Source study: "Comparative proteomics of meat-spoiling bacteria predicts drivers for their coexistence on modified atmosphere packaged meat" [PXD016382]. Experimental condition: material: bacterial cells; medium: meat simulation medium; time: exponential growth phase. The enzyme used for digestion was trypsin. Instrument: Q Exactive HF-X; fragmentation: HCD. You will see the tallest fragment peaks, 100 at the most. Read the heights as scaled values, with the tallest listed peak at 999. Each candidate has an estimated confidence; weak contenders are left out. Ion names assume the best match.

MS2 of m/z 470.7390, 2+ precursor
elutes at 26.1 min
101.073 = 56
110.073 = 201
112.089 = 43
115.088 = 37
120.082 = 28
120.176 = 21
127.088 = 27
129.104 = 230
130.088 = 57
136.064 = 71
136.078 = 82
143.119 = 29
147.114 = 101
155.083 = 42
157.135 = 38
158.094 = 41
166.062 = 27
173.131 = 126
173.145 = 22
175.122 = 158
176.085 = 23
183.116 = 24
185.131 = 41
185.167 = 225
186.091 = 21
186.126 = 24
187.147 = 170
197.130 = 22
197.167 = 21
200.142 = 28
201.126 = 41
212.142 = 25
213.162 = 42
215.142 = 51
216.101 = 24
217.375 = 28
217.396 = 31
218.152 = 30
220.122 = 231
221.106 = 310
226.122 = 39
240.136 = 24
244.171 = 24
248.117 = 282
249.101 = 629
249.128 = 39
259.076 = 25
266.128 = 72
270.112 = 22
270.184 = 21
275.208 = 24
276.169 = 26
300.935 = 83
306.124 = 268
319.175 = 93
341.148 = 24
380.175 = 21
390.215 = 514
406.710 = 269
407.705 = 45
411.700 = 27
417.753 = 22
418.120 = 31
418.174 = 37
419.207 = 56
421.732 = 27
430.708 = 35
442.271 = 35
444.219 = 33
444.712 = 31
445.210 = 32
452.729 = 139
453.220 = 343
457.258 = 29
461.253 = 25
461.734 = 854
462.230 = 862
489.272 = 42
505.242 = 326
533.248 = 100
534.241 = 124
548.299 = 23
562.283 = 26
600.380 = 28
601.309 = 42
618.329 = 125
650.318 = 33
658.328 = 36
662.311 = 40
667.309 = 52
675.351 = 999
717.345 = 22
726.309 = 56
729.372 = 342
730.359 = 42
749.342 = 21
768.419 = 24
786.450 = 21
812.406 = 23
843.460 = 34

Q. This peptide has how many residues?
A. 9 residues long.

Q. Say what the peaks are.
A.
a1 101.07
immonium H 110.07
immonium R-17 112.09
y1-17 158.09
y1 175.12
int(AGS) 216.10
b2-18 248.12
b2-17 249.10
b2 266.13
b3-17 306.12
y3 319.18
y4 390.22
y8^2 406.71
b4-17 419.21
p-18^2 461.73
p-17^2 462.23
y5 505.24
b5-18 533.25
b5-17 534.24
y6-17 601.31
y6 618.33
y7-17 658.33
y7 675.35
y8 812.41

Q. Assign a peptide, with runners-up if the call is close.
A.
  QHGLDAGSR | 99%

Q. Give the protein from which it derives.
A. Histidine phosphatase family protein (KII88_06410, A0AB35FZK0, Leuconostoc gelidum), residues 35 to 43 (other genes whose proteins hold it: 1).

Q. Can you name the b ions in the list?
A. b2.

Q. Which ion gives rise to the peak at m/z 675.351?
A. At m/z 675.351 the ion is y7, which denotes the last 7 residues (GLDAGSR), charge 1+.

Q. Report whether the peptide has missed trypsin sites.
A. No, none.